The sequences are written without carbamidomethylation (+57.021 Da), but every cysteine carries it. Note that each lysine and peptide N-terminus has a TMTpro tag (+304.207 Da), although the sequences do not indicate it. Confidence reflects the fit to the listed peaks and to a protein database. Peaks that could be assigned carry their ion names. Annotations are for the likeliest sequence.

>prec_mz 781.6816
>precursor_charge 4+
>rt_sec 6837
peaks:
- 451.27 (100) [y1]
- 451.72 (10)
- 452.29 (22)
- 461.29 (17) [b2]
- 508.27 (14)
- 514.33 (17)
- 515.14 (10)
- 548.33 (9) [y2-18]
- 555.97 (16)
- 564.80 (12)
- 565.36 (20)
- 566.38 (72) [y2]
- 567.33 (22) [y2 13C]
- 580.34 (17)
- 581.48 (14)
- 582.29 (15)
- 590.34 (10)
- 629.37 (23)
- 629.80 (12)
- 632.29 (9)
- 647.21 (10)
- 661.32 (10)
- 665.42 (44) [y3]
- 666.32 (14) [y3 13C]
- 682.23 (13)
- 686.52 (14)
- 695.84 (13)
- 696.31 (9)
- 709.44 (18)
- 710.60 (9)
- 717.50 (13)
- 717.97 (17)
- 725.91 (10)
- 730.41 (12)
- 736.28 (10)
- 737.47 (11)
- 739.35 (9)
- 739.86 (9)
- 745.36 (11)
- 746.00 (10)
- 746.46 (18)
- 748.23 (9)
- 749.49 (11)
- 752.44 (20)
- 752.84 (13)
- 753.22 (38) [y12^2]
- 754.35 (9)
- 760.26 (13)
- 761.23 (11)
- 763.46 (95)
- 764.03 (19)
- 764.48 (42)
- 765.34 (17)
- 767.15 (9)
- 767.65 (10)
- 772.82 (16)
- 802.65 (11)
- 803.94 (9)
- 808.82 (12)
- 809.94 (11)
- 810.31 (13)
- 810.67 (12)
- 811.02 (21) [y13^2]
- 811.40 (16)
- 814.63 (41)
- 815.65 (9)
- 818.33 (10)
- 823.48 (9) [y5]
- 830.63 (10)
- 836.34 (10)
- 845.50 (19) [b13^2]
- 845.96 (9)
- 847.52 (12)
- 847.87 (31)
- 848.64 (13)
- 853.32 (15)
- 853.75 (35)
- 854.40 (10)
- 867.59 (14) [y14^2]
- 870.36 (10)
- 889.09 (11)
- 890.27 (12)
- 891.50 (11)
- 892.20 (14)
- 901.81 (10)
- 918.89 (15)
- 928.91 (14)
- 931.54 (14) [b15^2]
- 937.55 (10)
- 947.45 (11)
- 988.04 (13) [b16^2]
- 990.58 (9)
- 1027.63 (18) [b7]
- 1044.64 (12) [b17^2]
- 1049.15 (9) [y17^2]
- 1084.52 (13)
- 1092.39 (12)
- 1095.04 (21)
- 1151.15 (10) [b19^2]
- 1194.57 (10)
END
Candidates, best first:
* GVPQIEVTFDIDAN[+0.9840]GILNVSAVDK (prob. 0.90)
Modifications: deamidation on N14
Elemental formula: C127[13C]14H229N29[15N]4O45
Error: -0.8 ppm
Bonds covered: 13 of 23
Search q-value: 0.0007
From protein: Heat shock cognate 71 kDa protein (HSPA8, P11142)
Species: Homo sapiens

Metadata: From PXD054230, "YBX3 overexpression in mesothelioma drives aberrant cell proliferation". The sample under study is from Homo sapiens. Sample conditions: material: cultured cells; mixed conditions: mesothelioma patient-derived cell lines 7T, 8T, 13T and healthy primary control cells. Digested with trypsin. Setup: Orbitrap Fusion Lumos, CID. Fragment m/z values are accurate only to about 0.5.